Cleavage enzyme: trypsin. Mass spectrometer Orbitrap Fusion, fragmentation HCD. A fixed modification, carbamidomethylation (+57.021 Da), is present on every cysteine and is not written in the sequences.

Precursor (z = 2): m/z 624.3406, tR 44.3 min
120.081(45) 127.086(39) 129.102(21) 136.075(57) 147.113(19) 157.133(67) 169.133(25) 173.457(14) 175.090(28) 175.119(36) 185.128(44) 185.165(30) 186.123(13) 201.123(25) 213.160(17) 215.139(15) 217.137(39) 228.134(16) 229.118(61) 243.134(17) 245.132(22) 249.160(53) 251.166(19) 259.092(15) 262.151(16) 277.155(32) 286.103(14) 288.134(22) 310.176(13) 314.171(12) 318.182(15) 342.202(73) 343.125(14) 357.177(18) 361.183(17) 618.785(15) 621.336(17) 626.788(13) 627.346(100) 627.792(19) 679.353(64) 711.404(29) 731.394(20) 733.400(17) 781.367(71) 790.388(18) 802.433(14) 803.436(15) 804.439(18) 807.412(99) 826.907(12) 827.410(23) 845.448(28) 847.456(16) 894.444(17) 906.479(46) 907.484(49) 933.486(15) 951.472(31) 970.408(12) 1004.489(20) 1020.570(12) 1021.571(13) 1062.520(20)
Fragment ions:
120.081 → imm. F
175.119 → y(1)
201.123 → a(2)
229.118 → b(2)
262.151 → y(2)
342.202 → b(3)
679.353 → y(6)
790.388 → y(7)-NH3
807.412 → y(7)
906.479 → y(8)
907.484 → y(8) M+1
Proposed sequence: IDIVQGNFVSR 0.99
Chemical formula: C55H90N16O17
Calculated mass: 1246.6670 Da
Precursor mass error: -0.3 ppm
Explained intensity: 29%
Cleavages seen: 6 of 10
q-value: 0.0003
Neutral mass: 1246.667 Da